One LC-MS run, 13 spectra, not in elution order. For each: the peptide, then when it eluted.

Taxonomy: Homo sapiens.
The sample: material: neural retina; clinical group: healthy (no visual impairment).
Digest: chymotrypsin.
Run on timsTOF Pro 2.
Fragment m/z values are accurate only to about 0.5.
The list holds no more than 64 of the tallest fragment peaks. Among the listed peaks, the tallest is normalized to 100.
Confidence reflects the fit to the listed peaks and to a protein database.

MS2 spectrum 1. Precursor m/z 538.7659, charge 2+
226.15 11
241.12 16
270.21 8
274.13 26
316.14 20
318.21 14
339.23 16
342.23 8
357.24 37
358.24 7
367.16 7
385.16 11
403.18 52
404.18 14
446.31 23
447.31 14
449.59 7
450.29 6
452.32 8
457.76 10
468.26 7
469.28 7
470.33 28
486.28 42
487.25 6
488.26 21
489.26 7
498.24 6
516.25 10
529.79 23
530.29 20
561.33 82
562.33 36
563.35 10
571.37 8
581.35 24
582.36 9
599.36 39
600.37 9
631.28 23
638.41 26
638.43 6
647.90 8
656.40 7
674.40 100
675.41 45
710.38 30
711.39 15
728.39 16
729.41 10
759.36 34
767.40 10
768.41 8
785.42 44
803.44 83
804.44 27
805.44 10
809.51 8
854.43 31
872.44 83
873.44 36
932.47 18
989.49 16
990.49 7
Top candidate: SGEELDKLW
Estimated probability: 0.99
Peak assignments:
- 674.40: y5
- 872.44: b8
- 803.44: y6
- 561.33: y4
- 403.18: b4
- 675.41: y5 isotope
- 873.44: b8 isotope
- 562.33: y4 isotope
- 759.36: b7
- 854.43: b8-H2O
- 804.44: y6 isotope
- 274.13: b3
- 446.31: y3
- 529.79: precursor-H2O++
- 631.28: b6
- 488.26: a5
- 932.47: y7
- 989.49: y8
- 318.21: y2
- 404.18: b4 isotope
- 385.16: b4-H2O
- 516.25: b5
- 656.40: y5-H2O
- 990.49: y8 isotope
- 498.24: b5-H2O
Eluted at 30.4 min

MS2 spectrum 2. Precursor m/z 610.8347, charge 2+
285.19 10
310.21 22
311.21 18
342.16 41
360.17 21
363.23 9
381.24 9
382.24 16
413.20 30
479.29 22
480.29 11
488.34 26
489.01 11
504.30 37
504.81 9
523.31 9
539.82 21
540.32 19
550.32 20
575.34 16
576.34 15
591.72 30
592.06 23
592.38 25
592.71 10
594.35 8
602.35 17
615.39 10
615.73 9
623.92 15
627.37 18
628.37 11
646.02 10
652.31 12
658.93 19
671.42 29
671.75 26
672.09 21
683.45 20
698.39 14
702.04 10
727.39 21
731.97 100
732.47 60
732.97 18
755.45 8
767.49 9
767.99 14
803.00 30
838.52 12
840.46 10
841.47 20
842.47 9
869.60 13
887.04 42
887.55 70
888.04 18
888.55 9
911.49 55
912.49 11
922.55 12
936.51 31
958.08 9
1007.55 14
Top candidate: AAAAGKQELAKY
Estimated probability: 0.99
Peak assignments:
- 911.49: b10
- 342.16: b5
- 504.30: y9++
- 936.51: y8
- 310.21: y2
- 727.39: b8
- 539.82: y10++
- 575.34: y11++
- 1007.55: y9
- 912.49: b10 isotope
- 840.46: b9
- 285.19: b4
- 381.24: y3
- 363.23: y3-H2O
Eluted at 11.2 min

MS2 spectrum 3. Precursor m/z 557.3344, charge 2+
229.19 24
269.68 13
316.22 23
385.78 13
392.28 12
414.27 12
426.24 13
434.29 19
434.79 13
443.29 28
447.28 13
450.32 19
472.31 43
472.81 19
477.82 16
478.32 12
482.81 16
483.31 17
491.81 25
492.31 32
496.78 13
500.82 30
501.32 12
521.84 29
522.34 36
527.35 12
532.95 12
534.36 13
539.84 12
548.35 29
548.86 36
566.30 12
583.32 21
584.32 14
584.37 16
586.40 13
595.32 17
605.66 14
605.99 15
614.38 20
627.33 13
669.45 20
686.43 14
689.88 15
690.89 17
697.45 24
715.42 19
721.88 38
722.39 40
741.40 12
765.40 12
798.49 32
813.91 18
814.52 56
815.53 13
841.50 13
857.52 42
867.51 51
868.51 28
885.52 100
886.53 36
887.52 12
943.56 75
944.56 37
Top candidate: AVEKRITSPL
Estimated probability: 0.99
Peak assignments:
- 885.52: b8
- 943.56: y8
- 814.52: y7
- 867.51: b8-H2O
- 472.31: y8++
- 944.56: y8 isotope
- 886.53: b8 isotope
- 798.49: b7
- 521.84: y9++
- 548.35: precursor-H2O++
- 229.19: y2
- 697.45: b6
- 316.22: y3
- 669.45: a6 or y6-NH3
- 686.43: y6
- 815.53: y7 isotope
- 566.30: b5-H2O
Eluted at 15.9 min

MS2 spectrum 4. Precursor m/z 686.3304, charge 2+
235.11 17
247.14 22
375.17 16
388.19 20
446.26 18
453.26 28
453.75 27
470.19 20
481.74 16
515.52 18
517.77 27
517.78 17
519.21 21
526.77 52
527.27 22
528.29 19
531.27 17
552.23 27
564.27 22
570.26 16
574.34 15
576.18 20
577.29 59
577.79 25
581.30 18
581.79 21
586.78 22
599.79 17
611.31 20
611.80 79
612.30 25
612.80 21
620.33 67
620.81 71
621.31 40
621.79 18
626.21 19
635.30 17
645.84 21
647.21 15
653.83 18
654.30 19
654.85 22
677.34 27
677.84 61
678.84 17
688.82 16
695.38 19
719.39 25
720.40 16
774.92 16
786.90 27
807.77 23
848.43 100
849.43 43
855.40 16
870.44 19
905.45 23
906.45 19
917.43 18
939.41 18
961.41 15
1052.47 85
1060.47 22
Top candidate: GRPPPDVEGM[Oxidation]TSL
Estimated probability: 0.99
Peak assignments:
- 848.43: b8
- 1052.47: b10
- 620.81: b12++
- 620.33: b6
- 577.29: b11++
- 526.77: b10++
- 849.43: b8 isotope
- 677.34: precursor-H2O++
- 719.39: b7
- 905.45: b9
- 635.30: y6-H2O
Eluted at 17.8 min

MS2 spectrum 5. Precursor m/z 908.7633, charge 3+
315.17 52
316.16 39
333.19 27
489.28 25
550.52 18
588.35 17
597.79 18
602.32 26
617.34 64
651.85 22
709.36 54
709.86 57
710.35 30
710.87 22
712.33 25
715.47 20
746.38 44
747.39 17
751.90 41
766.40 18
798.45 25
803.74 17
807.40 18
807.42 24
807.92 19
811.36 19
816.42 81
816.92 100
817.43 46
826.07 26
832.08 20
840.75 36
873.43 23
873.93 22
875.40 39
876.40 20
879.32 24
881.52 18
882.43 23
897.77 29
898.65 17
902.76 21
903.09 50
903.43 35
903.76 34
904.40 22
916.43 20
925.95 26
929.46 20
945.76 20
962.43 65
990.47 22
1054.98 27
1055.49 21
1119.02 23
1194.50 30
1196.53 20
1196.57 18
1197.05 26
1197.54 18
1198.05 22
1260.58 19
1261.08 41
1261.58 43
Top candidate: LEANKIEFEEVDITMSEEQRQW
Estimated probability: 0.99
Peak assignments:
- 816.42: b14++
- 962.43: y7
- 617.34: y4
- 709.36: b12++
- 315.17: y2-H2O
- 903.09: precursor-H2O+++
- 746.38: y5
- 1261.08: b21++
- 875.40: y6
- 840.75: b21+++
- 1194.50: y9
- 333.19: y2
- 1054.98: b18++
- 602.32: b10++
- 826.07: y13++
- 925.95: b16++
- 489.28: y3
- 798.45: b7
- 807.42: b14-H2O++
- 1119.02: b19++
- 651.85: b11++
- 990.47: b17++
- 1196.53: b20++
- 876.40: y6 isotope
- 916.43: b16-H2O++
- 597.79: y9++
- 747.39: y5 isotope
Eluted at 34.4 min

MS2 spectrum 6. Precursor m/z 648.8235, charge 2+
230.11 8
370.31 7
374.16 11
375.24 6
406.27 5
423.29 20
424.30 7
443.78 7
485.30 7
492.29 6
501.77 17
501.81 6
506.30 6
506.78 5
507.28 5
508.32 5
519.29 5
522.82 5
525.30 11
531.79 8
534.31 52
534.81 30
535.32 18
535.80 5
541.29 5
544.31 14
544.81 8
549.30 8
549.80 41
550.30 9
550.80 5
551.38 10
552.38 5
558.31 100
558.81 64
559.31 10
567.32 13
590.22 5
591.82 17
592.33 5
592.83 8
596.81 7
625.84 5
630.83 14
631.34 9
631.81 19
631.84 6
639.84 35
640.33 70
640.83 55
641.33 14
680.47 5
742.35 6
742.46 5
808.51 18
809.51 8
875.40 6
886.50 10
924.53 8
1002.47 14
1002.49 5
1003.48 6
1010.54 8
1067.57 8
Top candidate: NDGSDEKKKLY
Estimated probability: 0.98
Peak assignments:
- 558.31: b10++
- 534.31: y9++ or y4-NH3
- 639.84: precursor-H2O++
- 423.29: y3
- 808.51: y6
- 501.77: b9++
- 591.82: y10++
- 1002.47: b9
- 374.16: b4
- 525.30: y9-H2O++
- 551.38: y4
- 1067.57: y9
- 1010.54: y8
- 230.11: b2
- 809.51: y6 isotope
- 424.30: y3 isotope
- 406.27: y3-NH3
- 590.22: a6
Eluted at 7.9 min

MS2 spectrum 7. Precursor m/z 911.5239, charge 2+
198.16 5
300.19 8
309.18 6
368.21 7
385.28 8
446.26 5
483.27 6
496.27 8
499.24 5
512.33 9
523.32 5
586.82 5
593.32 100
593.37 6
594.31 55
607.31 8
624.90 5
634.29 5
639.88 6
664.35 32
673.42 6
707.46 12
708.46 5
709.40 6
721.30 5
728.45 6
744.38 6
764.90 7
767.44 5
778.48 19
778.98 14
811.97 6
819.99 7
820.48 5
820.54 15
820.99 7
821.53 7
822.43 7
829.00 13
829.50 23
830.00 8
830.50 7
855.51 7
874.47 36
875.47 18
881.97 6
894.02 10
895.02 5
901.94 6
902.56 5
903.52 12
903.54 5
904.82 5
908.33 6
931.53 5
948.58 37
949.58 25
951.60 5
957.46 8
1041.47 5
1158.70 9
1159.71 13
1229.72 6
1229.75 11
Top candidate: LKTPPAVLQPIAPQTTF
Estimated probability: 0.99
Peak assignments:
- 593.32: y5
- 948.58: b9
- 874.47: y8
- 664.35: y6
- 949.58: b9 isotope
- 778.48: b15++
- 875.47: y8 isotope
- 820.54: b8
- 829.00: b16++
- 707.46: b7
- 1229.75: b12
- 1158.70: b11
- 496.27: y4
- 368.21: y3
- 902.56: precursor-H2O++
- 708.46: b7 isotope
- 931.53: b9-NH3
Eluted at 33.9 min

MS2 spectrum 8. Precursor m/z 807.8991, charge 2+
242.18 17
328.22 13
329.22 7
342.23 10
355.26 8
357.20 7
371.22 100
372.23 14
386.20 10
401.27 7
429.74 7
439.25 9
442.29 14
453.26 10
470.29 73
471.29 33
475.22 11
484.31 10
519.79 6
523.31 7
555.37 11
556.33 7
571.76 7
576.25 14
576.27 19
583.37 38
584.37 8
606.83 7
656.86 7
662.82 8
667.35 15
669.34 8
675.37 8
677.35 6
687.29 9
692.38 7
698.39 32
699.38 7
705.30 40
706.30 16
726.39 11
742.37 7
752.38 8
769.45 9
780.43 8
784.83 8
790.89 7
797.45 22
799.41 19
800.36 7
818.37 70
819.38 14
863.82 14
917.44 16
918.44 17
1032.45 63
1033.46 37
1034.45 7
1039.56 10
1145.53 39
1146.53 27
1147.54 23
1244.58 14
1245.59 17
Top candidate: LQEVIDVLETDGHF
Estimated probability: 0.99
Peak assignments:
- 371.22: b3
- 470.29: b4
- 818.37: y7
- 1032.45: y9
- 705.30: y6
- 1145.53: y10
- 583.37: b5
- 1033.46: y9 isotope
- 698.39: b6
- 1146.53: y10 isotope
- 797.45: b7
- 576.27: y5
- 242.18: b2
- 917.44: y8
- 706.30: y6 isotope
- 819.38: y7 isotope
- 1244.58: y11
- 372.23: b3 isotope
- 442.29: a4
- 475.22: y4
- 555.37: a5
- 453.26: b4-NH3
- 1039.56: b9
- 342.23: y3-H2O
- 769.45: a7
- 687.29: y6-H2O or y12++
- 584.37: b5 isotope
- 780.43: b7-NH3
- 742.37: y13-H2O++
- 699.38: b6 isotope
Eluted at 38.9 min

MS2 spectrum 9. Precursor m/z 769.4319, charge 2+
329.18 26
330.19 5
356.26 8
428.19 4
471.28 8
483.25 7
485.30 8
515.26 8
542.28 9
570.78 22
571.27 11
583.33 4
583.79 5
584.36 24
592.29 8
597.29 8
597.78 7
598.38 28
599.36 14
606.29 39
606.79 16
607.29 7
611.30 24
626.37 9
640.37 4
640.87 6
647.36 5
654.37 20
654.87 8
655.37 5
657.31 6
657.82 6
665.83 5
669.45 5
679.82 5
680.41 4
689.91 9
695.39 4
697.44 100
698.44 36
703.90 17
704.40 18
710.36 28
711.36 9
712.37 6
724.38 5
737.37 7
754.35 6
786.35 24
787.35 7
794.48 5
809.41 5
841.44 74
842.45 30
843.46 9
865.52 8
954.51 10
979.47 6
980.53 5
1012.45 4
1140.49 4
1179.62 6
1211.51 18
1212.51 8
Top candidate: VKQDLLPADQAQVL
Estimated probability: 0.99
Peak assignments:
- 697.44: b6
- 841.44: y8
- 698.44: b6 isotope
- 842.45: y8 isotope
- 584.36: b5
- 654.37: b12++
- 703.90: b13++
- 954.51: y9
- 865.52: b8
- 471.28: b4
- 356.26: b3
- 1179.62: b11
- 669.45: a6
- 794.48: b7
- 680.41: b6-NH3
Eluted at 28.9 min

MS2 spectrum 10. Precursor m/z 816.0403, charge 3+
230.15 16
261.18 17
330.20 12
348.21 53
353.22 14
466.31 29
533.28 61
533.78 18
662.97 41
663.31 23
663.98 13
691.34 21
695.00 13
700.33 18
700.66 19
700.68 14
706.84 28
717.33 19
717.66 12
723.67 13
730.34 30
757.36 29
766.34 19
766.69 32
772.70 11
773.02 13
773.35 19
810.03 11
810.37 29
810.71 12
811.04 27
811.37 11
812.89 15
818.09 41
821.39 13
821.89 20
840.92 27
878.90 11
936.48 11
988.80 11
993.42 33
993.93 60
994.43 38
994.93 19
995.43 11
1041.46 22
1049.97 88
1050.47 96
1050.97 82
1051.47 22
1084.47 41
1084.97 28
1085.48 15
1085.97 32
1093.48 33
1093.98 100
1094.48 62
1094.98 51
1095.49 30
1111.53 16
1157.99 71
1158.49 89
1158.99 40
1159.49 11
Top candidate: SHKIPPM[Oxidation]EEPSYTQDNDLSEL
Estimated probability: 0.98
Peak assignments:
- 1093.98: b19++
- 1050.47: b18++
- 1158.49: b20++
- 533.28: b9++
- 993.93: b17++
- 348.21: y3
- 662.97: b17+++
- 810.37: precursor-H2O+++
- 757.36: b13++
- 466.31: b4
- 706.84: b12++
- 700.66: b18+++
- 261.18: y2
- 1111.53: y19++
- 353.22: b3
- 821.39: b14++
- 330.20: y3-H2O
- 878.90: b15++
- 936.48: b8
Eluted at 23.1 min

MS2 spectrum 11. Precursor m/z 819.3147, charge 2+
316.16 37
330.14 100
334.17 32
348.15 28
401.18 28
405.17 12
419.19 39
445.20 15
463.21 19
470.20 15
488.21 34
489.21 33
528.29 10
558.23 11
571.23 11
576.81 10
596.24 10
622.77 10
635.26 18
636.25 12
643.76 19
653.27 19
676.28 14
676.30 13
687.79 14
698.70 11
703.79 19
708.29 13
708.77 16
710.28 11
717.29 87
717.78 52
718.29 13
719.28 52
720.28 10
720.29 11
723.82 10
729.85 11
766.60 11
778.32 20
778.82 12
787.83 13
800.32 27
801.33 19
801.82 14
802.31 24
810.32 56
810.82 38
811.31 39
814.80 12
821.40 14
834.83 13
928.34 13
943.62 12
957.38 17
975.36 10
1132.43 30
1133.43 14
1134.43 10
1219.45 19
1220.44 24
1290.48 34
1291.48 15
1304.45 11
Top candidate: EAM[Oxidation]ASSNMHEAEEW
Estimated probability: 0.99
Peak assignments:
- 330.14: b3-H2O
- 717.29: b13++
- 810.32: precursor-H2O++
- 719.28: y12++
- 419.19: b4
- 316.16: y2-H2O
- 488.21: b5-H2O or b9++
- 1290.48: y11
- 334.17: y2
- 1132.43: y9
- 348.15: b3
- 401.18: b4-H2O
- 800.32: y6
- 463.21: y3
- 1219.45: y10
- 957.38: b9-H2O
- 1291.48: y11 isotope
- 445.20: y3-H2O
- 1133.43: y9 isotope
- 1304.45: b12
- 975.36: b9
Eluted at 19.2 min

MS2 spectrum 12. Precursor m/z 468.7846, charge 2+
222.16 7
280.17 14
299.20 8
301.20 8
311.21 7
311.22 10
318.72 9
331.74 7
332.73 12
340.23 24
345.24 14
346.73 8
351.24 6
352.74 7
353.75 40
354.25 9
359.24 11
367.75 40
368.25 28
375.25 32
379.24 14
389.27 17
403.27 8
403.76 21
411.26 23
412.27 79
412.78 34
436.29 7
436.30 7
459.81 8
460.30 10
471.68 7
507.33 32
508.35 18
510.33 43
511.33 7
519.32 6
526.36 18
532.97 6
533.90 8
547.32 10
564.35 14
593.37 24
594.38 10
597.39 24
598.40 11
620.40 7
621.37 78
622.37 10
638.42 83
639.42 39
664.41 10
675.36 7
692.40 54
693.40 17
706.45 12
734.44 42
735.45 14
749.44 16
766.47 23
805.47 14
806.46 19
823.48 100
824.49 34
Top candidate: IGQKVAHAL
Estimated probability: 0.99
Peak assignments:
- 823.48: y8
- 638.42: y6
- 412.27: y8++
- 510.33: y5
- 734.44: b7
- 367.75: b7++
- 639.42: y6 isotope
- 824.49: y8 isotope
- 340.23: y3
- 597.39: b6
- 766.47: y7
- 411.26: y4
- 806.46: y8-NH3
- 526.36: b5
- 749.44: y7-NH3
- 735.45: b7 isotope
- 805.47: b8
- 706.45: a7
- 598.40: b6 isotope
- 299.20: b3
- 459.81: precursor-H2O++
- 511.33: y5 isotope
- 620.40: y6-H2O
Eluted at 11.7 min

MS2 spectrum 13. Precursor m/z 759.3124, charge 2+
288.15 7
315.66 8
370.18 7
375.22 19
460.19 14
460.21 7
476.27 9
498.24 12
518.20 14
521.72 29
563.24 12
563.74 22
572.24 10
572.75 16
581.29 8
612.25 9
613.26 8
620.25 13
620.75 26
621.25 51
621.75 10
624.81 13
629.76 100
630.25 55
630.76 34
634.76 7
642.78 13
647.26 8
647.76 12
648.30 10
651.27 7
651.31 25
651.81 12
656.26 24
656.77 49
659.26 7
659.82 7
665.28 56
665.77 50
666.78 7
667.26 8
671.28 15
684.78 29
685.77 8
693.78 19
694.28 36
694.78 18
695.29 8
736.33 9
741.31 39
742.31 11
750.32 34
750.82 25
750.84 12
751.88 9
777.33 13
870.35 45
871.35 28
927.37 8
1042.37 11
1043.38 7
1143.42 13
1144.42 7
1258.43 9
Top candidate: TMHQDQEGDTDAGL
Estimated probability: 0.99
Peak assignments:
- 629.76: b11++
- 665.28: b12++
- 870.35: b7
- 741.31: b6
- 750.32: precursor-H2O++
- 521.72: b9++
- 871.35: b7 isotope
- 375.22: y4
- 693.78: b13++
- 1143.42: b10
- 777.33: y8
- 498.24: b4
- 742.31: b6 isotope
- 1042.37: b9
- 648.30: y7
- 572.24: b10++
- 1258.43: b11
- 476.27: y5
- 927.37: b8
- 370.18: b3
- 1144.42: b10 isotope
- 1043.38: b9 isotope
Eluted at 14.0 min